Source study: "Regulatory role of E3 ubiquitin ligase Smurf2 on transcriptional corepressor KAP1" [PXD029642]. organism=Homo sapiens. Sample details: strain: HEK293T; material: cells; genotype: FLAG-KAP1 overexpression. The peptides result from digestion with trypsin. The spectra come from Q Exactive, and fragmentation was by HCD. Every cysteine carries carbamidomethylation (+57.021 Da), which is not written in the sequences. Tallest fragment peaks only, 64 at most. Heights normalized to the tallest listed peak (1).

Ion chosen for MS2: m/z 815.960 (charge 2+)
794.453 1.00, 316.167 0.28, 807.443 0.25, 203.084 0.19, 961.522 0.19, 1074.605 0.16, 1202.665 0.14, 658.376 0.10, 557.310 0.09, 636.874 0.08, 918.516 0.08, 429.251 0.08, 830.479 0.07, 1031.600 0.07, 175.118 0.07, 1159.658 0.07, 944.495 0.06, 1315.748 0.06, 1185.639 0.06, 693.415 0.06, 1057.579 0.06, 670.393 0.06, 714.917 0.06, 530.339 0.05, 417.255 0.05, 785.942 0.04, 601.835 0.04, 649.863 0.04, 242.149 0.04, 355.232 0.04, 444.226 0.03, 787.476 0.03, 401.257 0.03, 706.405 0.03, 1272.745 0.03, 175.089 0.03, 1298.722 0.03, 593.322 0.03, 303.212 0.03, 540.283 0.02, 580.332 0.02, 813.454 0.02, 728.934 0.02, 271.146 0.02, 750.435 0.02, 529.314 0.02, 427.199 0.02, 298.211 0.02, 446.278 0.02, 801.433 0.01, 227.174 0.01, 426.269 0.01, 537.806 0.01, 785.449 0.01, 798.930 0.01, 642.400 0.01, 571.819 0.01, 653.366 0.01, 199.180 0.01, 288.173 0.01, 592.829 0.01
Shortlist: {"MAILQIMK[+43.0058]ELNKR": "90%"}
Mods: carbamylation on K8; Theoretical neutral mass: 1629.9059 Da; Matched intensity: 62%; Bonds covered: 11 of 12; Precursor neutral mass: 1629.905 Da; Order not fixed by the main ion series: K8-E9
Peak labels: 175.089 -> a2, 175.118 -> y1, 199.180 -> internal IL-CO, 203.084 -> b2, 227.174 -> internal IL, 242.149 -> internal LQ, 288.173 -> a3, 298.211 -> internal AIL, 303.212 -> y2, 316.167 -> b3, 355.232 -> internal ILQ, 401.257 -> a4, 417.255 -> y3, 426.269 -> internal AILQ, 429.251 -> b4, 529.314 -> a5, 530.339 -> y4, 537.806 -> y8++, 540.283 -> b5-NH3, 557.310 -> b5, 592.829 -> y9-H2O++, 593.322 -> y9-NH3++, 601.835 -> y9++, 642.400 -> a6, 649.863 -> y10-NH3++, 653.366 -> b6-NH3, 658.376 -> y10++, 670.393 -> b6, 706.405 -> y11-NH3++, 714.917 -> y11++, 750.435 -> y12++, 801.433 -> b7, 807.443 -> parent-NH3++, 813.454 -> y6-NH3, 830.479 -> y6, 944.495 -> y7-NH3, 961.522 -> y7, 1057.579 -> y8-NH3, 1074.605 -> y8, 1185.639 -> y9-NH3, 1202.665 -> y9, 1298.722 -> y10-NH3, 1315.748 -> y10